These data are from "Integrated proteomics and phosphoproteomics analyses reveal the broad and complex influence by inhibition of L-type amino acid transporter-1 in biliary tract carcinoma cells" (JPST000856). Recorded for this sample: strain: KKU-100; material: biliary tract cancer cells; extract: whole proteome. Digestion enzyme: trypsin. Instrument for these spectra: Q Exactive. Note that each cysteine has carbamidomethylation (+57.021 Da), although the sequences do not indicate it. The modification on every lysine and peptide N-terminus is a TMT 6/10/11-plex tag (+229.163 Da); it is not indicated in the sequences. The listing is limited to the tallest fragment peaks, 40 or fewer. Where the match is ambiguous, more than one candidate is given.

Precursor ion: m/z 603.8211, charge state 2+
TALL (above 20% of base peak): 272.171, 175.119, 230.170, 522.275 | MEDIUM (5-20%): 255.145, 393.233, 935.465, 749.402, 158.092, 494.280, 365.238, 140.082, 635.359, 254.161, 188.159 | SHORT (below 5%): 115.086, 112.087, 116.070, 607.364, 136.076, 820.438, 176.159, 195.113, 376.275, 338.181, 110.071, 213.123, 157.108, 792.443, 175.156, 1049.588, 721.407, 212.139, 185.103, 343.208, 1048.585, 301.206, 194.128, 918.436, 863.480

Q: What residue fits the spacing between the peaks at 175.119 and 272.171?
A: Subtraction gives 97.052, which matches the residue mass of proline (P) (97.053).

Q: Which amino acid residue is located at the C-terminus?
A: Arginine, written R.

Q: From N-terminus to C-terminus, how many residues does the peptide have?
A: 8 residues in total.

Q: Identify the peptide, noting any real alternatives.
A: YEINADPR
Confidence: 99%

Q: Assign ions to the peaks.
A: 112.087 imm(R-NH3); 136.076 imm(Y); 157.108 y1-H2O; 158.092 y1-NH3; 175.119 y1; 230.170 tag ion; 254.161 y2-H2O; 255.145 y2-NH3; 272.171 y2; 365.238 a1; 393.233 b1; 494.280 a2; 522.275 b2; 607.364 a3; 635.359 b3; 721.407 a4; 749.402 b4; 792.443 a5; 820.438 b5; 918.436 b6-NH3; 935.465 b6